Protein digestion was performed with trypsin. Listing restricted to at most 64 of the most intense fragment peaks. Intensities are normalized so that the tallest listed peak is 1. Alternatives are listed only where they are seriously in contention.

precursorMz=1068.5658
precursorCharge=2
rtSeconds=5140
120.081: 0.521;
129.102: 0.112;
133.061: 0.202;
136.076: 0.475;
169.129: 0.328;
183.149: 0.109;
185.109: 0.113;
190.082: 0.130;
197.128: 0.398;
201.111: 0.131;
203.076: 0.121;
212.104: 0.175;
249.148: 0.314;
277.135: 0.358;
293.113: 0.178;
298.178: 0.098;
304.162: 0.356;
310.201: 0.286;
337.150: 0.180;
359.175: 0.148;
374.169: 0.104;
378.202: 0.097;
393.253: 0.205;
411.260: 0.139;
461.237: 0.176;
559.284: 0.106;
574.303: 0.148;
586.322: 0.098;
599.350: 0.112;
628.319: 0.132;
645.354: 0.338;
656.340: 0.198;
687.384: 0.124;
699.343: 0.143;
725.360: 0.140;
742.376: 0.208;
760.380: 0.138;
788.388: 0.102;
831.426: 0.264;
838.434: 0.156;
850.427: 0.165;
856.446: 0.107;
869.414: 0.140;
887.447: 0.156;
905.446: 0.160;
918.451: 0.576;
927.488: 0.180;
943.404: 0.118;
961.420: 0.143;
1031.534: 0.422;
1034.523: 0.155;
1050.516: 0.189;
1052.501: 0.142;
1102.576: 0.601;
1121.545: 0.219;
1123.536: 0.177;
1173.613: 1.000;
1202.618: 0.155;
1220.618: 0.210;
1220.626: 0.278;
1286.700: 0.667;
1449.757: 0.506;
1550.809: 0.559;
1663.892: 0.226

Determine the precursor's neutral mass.
By the relation M = (m/z − 1.00728) × 2, M is 2135.117 Da.

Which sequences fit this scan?
FEPVLTYIAAISADLIDER
Confidence: near certain, 99%
Runners-up: none

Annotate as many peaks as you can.
- y11, 1173.613
- y12, 1286.700
- y10, 1102.576
- y8, 918.451
- y14, 1550.809
- Imm-F, 120.081
- y13, 1449.757
- Imm-Y, 136.076
- y9, 1031.534
- internal-PV, 197.128
- y2, 304.162
- y5, 645.354
- y7, 831.426
- y15, 1663.892
- y6-H2O, 742.376
- b7, 850.427
- internal-PVLT, 411.260
- y6, 760.380
- y5-NH3, 628.319
- b3, 374.169
- b5, 586.322
- internal-LTY, 378.202